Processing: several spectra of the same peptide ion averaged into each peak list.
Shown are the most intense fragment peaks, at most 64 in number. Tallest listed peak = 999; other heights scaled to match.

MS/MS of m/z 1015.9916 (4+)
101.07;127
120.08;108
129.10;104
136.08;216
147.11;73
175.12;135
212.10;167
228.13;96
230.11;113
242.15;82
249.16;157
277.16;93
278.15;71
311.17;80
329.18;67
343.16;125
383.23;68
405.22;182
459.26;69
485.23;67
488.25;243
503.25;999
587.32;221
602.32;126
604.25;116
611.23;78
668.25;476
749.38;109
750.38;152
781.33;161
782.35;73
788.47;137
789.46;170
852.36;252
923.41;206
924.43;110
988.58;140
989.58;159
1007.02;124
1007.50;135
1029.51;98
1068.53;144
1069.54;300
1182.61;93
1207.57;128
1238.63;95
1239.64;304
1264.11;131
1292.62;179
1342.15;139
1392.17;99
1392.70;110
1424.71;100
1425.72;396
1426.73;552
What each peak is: 668.25: y5, 852.36: y7, 923.41: y8, 1292.62: b23^2, 781.33: y6, 1342.15: b24^2, 175.12: y1, 1264.11: b22^2, 1207.57: b21^2, 101.07: imm. Q, 343.16: int VQD, 604.25: y5-64, 1392.17: y25-17^2, 242.15: int AIG, 611.23: y4
Proposed peptides:
  ELEAAM[Oxidation]RDDTILVSIM[Oxidation]HVNNEIGVVQDIAAIGEM[Oxidation]C[Carbamidomethyl]R - good
Modifications: oxidation on M6, oxidation on M16, oxidation on M34 and carbamidomethylation on C35
Matched intensity: 26%
Bond coverage: 10 of 35
Taxon: Escherichia coli

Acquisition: Source organism: Escherichia coli. Fragmentation used: HCD.